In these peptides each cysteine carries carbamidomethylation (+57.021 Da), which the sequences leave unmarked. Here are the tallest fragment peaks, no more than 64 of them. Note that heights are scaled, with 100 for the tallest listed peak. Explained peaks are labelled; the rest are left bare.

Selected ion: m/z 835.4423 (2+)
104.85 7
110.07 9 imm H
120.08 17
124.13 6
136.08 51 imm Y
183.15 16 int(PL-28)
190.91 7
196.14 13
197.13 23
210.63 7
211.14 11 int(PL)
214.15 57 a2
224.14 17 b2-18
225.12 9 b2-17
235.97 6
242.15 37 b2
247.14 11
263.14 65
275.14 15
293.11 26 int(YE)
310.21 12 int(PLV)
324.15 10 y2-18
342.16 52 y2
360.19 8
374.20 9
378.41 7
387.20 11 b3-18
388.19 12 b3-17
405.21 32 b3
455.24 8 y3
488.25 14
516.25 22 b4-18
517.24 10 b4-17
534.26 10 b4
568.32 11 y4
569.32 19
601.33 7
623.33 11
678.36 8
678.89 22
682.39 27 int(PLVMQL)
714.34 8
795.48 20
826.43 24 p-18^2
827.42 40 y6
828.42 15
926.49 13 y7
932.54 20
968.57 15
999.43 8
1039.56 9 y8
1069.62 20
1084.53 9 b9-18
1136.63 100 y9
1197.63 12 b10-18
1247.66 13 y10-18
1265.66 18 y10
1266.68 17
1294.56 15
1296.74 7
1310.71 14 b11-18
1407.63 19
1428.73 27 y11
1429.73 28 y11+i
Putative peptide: QLYEPLVMQLIHW (confident)
Mass error: +0.2 ppm
Matched intensity: 63%
Backbone bonds with an ion: 9 of 12
Organism: Homo sapiens
Precursor neutral mass: 1668.870 Da

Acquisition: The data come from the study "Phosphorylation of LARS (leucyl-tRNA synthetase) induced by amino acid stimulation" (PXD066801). Taxonomy: Homo sapiens. Sample conditions: strain: HEK293T; material: cells; genotype: overexpression of FLAG-tagged LARS; extract: anti-FLAG affinity purification, in-gel digest of LARS band. Digest: trypsin. Measured on Orbitrap Eclipse.